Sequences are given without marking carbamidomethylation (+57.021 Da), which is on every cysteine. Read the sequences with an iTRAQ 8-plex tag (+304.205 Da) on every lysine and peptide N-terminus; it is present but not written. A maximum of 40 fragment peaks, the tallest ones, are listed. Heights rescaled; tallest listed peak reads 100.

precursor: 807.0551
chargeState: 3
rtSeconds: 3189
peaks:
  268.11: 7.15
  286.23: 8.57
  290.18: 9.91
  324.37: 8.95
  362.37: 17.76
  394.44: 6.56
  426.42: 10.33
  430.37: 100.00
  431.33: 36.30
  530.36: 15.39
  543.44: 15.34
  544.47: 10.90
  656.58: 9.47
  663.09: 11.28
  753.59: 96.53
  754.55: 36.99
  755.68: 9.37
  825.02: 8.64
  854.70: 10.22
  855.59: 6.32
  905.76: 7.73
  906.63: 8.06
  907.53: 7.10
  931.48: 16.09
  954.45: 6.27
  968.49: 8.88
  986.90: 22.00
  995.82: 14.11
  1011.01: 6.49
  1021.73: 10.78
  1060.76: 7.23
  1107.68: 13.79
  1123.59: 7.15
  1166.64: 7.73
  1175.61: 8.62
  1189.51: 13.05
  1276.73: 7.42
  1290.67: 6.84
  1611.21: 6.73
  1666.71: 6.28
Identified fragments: y4 = 430.37; y5 = 543.44; y6 = 656.58; y7 = 753.59; y8 = 854.70; b1 = 362.37; b3 = 530.36; b7 = 931.48; b8 = 1060.76; b9 = 1189.51; b10 = 1276.73; b14 = 1666.71; b17^2 = 995.82; b14-H2O^2 = 825.02; b17-H2O^2 = 986.90; y7 isotope = 754.55; y8 isotope = 855.59
Likeliest peptide: GPAGNDDEESSDSTPLLPSAR
Estimated probability: 99%
Modified residues: only the fixed ones
Calculated mass: 2418.1453 Da
Precursor mass error: -0.8 ppm
Explained intensity: 64%
Backbone bonds with an ion: 11 of 20
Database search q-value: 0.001
Source protein: Sialin (Slc17a5, Q5Q0U0)
Measured neutral mass: 2418.143 Da
Residues whose order the peaks leave open: P2-A3, G4-D7, S11-S13, P18-R21

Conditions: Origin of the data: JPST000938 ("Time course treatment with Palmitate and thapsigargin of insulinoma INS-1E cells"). Species: Rattus rattus. Sample details: material: INS-1E insulinoma cells; strain: INS-1E. Cleavage enzyme: trypsin. Instrument: LTQ Orbitrap Velos; fragmentation: CID. Fragment masses are of low resolution, good to about 0.5 m/z.